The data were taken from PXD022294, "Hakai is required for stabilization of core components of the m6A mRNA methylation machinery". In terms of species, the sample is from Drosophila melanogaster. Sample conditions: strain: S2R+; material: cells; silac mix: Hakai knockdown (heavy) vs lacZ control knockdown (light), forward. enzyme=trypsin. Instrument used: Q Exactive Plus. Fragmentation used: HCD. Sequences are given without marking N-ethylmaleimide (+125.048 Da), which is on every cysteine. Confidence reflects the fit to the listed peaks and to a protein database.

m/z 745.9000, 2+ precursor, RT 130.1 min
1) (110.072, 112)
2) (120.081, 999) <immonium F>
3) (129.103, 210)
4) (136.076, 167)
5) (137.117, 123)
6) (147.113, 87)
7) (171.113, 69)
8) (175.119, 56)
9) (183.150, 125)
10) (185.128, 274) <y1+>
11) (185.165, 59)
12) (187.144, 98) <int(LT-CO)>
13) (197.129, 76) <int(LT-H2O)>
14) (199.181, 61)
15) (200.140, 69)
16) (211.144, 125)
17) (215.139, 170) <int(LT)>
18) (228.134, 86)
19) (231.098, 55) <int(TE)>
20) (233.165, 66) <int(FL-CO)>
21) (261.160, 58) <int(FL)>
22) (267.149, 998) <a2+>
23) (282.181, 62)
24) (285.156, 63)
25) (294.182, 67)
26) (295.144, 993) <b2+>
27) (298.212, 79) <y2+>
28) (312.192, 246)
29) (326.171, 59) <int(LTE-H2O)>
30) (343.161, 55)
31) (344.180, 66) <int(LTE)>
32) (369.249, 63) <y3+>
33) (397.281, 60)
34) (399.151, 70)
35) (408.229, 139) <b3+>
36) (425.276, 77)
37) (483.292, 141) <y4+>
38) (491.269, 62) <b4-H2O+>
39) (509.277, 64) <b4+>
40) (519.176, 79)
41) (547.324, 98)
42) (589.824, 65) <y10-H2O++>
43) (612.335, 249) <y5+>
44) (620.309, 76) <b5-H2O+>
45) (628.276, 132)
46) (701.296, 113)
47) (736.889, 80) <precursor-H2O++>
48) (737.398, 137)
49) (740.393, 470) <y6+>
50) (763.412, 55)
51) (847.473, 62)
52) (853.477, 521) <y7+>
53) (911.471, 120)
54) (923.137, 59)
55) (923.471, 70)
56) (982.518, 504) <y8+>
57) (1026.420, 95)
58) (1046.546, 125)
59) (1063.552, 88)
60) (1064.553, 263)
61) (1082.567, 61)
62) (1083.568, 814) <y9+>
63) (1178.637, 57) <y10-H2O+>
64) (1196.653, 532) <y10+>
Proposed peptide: FFLTELQENALR[+10.0083]
ID confidence: near certain
Elemental formula: C62[13C]6H105N13[15N]4O20 | Intensity explained: 68% | Bond coverage: 10 of 11 | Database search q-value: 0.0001 | Protein: LD38858p (Dmel\CG15445, Q9VRF3) | Species: Drosophila melanogaster | Neutral mass: 1489.785 Da | Stretches of unproven order: none